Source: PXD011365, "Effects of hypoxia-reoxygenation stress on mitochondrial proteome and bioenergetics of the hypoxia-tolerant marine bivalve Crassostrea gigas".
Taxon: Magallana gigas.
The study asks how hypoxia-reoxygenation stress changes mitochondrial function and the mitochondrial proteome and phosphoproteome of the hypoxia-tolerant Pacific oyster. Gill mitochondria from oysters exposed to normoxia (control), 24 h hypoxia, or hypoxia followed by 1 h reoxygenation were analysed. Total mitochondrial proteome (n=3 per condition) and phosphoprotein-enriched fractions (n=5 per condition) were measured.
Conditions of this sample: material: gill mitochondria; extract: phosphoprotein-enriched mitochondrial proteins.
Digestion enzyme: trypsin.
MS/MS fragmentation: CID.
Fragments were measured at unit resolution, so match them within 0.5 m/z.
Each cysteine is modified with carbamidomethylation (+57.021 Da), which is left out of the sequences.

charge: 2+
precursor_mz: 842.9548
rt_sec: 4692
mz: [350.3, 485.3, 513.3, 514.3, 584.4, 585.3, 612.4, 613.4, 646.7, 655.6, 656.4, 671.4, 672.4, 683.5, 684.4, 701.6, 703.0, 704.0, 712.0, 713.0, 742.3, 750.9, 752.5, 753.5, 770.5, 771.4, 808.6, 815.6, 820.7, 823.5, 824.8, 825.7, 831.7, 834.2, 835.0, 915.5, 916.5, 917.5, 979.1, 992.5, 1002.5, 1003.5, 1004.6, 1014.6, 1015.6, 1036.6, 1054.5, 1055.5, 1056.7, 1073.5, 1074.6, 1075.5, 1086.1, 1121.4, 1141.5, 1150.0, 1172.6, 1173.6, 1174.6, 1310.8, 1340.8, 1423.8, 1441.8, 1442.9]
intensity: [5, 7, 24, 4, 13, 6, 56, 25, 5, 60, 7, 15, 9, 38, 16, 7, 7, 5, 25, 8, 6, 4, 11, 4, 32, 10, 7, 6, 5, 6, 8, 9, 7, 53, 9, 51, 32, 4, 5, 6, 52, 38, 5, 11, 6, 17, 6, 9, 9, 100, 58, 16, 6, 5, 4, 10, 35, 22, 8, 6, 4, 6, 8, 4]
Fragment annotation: y6 = 671.4, y8 = 915.5, y9 = 1002.5, y10 = 1073.5, y11 = 1172.6, y12(2+) = 655.6, y13(2+) = 712.0, b4 = 513.3, b5 = 612.4, b6 = 683.5, b7 = 770.5, b9 = 1014.6, b12 = 1340.8, b13 = 1441.8, y10-H2O = 1055.5, y13-H2O(2+) = 703.0, b7-H2O = 752.5, b13-H2O = 1423.8, a4 = 485.3, a5 = 584.4, prec-H2O(2+) = 834.2, b4+i = 514.3, b5+i = 613.4, y6+i = 672.4, b6+i = 684.4, b7-H2O+i = 753.5, b7+i = 771.4, y8+i = 916.5, y9+i = 1003.5, b9+i = 1015.6, y10+i = 1074.6, y11+i = 1173.6, b13+i = 1442.9
Candidate sequences:
1. YVIHVASPFPTQTPK (99%)
Modifications: none
Precursor error: -2.0 ppm
Cleavages seen: 9 of 14
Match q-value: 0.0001
Neutral mass: 1683.895 Da
Order not shown by the fragments: Y1-V2, P8-F9, P10-Q12, P14-K15